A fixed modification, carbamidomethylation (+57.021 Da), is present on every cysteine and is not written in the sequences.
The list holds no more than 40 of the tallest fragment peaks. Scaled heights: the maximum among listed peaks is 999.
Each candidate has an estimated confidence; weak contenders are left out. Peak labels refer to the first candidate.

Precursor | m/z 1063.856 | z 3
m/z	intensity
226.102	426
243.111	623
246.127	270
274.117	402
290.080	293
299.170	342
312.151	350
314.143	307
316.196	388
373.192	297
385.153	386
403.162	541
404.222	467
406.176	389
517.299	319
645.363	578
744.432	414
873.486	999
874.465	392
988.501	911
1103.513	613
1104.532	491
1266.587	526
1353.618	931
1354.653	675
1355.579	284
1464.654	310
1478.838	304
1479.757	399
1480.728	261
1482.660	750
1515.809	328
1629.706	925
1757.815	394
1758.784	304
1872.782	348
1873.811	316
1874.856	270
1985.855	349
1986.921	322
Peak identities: 246.127 [internal CL-CO]; 274.117 [internal CL]; 290.080 [internal EC]; 299.170 [b3]; 314.143 [internal ANQ]; 385.153 [internal LEC-H2O]; 403.162 [internal LEC]; 404.222 [y3]; 517.299 [y4]; 645.363 [y5]; 744.432 [y6]; 988.501 [y8]; 1103.513 [y9]; 1266.587 [y10]; 1353.618 [y11]; 1464.654 [y12-H2O]; 1482.660 [y12]; 1757.815 [y14]
Top candidate: LANQYLECLVLDKFESYDDEVQLTQR
Certainty: very likely
Close rivals: none
PTMs: only the fixed ones
Molecular formula: C140H217N35O48S
Calculated monoisotopic mass: 3188.5336 Da
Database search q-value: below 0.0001
From protein: Retinal-specific phospholipid-transporting ATPase ABCA4 (Abca4, O35600)
Location: 512-537

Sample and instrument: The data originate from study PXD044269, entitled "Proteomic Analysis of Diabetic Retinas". The sample was obtained from Mus musculus. Sample conditions: strain: C57BL/6J; material: retina; extract: global proteome (no glycan enrichment). The digest was prepared with trypsin. Tandem mass spectra were obtained on LTQ Orbitrap Velos.